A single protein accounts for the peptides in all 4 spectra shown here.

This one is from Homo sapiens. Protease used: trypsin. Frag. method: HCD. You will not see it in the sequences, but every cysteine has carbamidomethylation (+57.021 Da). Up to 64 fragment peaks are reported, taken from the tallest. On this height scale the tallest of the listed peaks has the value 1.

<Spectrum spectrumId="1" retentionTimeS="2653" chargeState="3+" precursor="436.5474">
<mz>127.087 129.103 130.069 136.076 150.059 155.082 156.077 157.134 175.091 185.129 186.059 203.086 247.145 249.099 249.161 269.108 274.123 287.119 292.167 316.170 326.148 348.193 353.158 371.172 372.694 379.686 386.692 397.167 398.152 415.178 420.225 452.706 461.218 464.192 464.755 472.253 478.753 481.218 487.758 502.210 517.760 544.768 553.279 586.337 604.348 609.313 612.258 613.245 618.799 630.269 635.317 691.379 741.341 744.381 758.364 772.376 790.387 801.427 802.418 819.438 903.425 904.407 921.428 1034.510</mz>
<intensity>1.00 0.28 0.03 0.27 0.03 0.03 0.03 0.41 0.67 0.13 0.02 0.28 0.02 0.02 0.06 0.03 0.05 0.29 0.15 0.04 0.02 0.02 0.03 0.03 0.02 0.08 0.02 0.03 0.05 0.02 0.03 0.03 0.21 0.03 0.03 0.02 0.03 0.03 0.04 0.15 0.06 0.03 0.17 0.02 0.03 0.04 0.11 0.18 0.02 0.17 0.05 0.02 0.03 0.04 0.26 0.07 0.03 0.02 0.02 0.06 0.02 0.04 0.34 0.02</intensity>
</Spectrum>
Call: AMAIYKQSQHM
Posterior probability: 99%
Peaks accounted for: 150.059 y_1 | 287.119 y_2 | 415.178 y_3 | 502.210 y_4 | 630.269 y_5 | 758.364 y_6 | 379.686 y_6++ | 921.428 y_7 | 461.218 y_7++ | 1034.510 y_8 | 517.760 y_8++ | 553.279 y_9++ | 618.799 y_10++ | 203.086 b_2 | 274.123 b_3 | 269.108 y_2-H2O | 397.167 y_3-H2O | 398.152 y_3-NH3 | 612.258 y_5-H2O | 613.245 y_5-NH3 | 741.341 y_6-NH3 | 371.172 y_6-NH3++ | 903.425 y_7-H2O | 904.407 y_7-NH3 | 452.706 y_7-NH3++ | 544.768 y_9-NH3++ | 175.091 a_2 | 157.134 AI-CO internal | 185.129 AI internal | 292.167 YK internal | 316.170 MAI internal | 348.193 AIY internal | 353.158 SQH internal | 420.225 YKQ internal | 472.253 KQSQ internal | 481.218 QSQH internal | 136.076 Y immonium

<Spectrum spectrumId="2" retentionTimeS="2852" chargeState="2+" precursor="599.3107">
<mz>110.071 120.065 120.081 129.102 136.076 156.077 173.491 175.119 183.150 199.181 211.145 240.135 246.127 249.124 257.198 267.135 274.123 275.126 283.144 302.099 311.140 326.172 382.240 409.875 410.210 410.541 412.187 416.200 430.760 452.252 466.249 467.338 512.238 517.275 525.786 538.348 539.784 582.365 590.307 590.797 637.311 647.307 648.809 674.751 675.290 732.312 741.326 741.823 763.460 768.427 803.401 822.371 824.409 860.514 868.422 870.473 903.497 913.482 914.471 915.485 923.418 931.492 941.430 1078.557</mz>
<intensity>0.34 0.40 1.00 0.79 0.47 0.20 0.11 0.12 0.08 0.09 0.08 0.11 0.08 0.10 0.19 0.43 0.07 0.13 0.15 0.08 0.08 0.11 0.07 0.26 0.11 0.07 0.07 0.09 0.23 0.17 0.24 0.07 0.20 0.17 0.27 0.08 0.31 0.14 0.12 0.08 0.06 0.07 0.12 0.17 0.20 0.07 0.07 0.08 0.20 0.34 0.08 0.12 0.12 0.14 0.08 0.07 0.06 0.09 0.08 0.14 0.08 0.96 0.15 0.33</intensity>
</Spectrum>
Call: KKPLDGEYFT
Posterior probability: 99%
Peaks accounted for: 120.065 y_1 | 267.135 y_2 | 941.430 y_8 | 257.198 b_2 | 467.338 b_4 | 582.365 b_5 | 768.427 b_7 | 931.492 b_8 | 466.249 b_8++ | 1078.557 b_9 | 539.784 b_9++ | 249.124 y_2-H2O | 412.187 y_3-H2O | 923.418 y_8-H2O | 913.482 b_8-H2O | 914.471 b_8-NH3 | 903.497 a_8 | 590.307 p-H2O++ | 590.797 p-NH3++ | 183.150 PL-CO internal | 211.145 PL internal | 283.144 YF-CO internal | 302.099 DGE internal | 311.140 YF internal | 326.172 PLD internal | 512.238 PLDGE internal | 120.081 F immonium | 136.076 Y immonium

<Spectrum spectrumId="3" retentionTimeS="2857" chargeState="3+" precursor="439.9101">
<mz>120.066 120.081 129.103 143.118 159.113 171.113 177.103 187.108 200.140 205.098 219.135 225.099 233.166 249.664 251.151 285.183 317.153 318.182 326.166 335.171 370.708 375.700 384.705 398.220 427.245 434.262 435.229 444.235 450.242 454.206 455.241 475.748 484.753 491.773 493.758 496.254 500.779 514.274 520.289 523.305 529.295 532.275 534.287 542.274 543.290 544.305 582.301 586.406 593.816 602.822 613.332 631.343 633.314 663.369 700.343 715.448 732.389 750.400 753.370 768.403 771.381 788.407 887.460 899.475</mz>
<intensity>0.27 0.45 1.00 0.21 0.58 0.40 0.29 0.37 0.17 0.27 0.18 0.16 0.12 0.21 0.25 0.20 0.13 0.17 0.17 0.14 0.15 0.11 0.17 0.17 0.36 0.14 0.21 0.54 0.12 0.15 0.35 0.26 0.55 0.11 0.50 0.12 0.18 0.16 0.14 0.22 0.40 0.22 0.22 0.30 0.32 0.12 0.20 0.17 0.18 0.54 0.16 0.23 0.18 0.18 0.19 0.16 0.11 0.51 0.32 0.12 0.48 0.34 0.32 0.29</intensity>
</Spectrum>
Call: LGFLHSGTAKSVT
Posterior probability: 99%
Peaks accounted for: 120.066 y_1 | 219.135 y_2 | 434.262 y_4 | 663.369 y_7 | 750.400 y_8 | 375.700 y_8++ | 887.460 y_9 | 444.235 y_9++ | 500.779 y_10++ | 602.822 y_12++ | 171.113 b_2 | 318.182 b_3 | 732.389 y_8-H2O | 435.229 y_9-H2O++ | 491.773 y_10-H2O++ | 593.816 y_12-H2O++ | 143.118 a_2 | 398.220 FLH internal | 455.241 GFLH internal | 120.081 F immonium

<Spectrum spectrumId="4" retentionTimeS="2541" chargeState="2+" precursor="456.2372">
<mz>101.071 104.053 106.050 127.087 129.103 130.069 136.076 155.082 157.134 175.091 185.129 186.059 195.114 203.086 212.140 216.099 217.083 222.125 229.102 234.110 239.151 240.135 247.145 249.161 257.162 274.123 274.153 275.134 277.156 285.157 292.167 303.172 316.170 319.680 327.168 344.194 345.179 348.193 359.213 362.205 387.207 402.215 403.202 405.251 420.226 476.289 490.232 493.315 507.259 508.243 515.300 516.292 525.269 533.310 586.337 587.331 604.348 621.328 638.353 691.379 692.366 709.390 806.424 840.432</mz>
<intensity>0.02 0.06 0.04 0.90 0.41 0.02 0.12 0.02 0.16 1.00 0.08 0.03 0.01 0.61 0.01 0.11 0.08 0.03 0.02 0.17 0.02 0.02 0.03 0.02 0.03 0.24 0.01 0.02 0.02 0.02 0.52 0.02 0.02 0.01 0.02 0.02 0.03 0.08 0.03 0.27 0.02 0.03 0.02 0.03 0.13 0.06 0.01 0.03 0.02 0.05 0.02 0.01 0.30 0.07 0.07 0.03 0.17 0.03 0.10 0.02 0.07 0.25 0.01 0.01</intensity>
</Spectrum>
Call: AMAIYKQS
Posterior probability: 99%
Peaks accounted for: 106.050 y_1 | 234.110 y_2 | 362.205 y_3 | 525.269 y_4 | 638.353 y_5 | 319.680 y_5++ | 709.390 y_6 | 840.432 y_7 | 203.086 b_2 | 274.123 b_3 | 387.207 b_4 | 806.424 b_7 | 216.099 y_2-H2O | 217.083 y_2-NH3 | 344.194 y_3-H2O | 345.179 y_3-NH3 | 507.259 y_4-H2O | 508.243 y_4-NH3 | 621.328 y_5-NH3 | 691.379 y_6-H2O | 692.366 y_6-NH3 | 175.091 a_2 | 359.213 a_4 | 157.134 AI-CO internal | 185.129 AI internal | 249.161 IY-CO internal | 257.162 KQ internal | 277.156 IY internal | 292.167 YK internal | 316.170 MAI internal | 348.193 AIY internal | 405.251 IYK internal | 420.226 YKQ internal | 476.289 AIYK internal | 533.310 IYKQ internal | 101.071 Q immonium | 104.053 M immonium | 136.076 Y immonium

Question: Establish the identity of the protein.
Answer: Cellular tumor antigen p53 (TP53, P04637).

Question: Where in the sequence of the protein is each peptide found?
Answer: LGFLHSGTAKSVT (111-123), AMAIYKQS (159-166), AMAIYKQSQHM (159-169), KKPLDGEYFT (320-329).

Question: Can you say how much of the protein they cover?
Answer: They cover 34 of 393 residues (9%).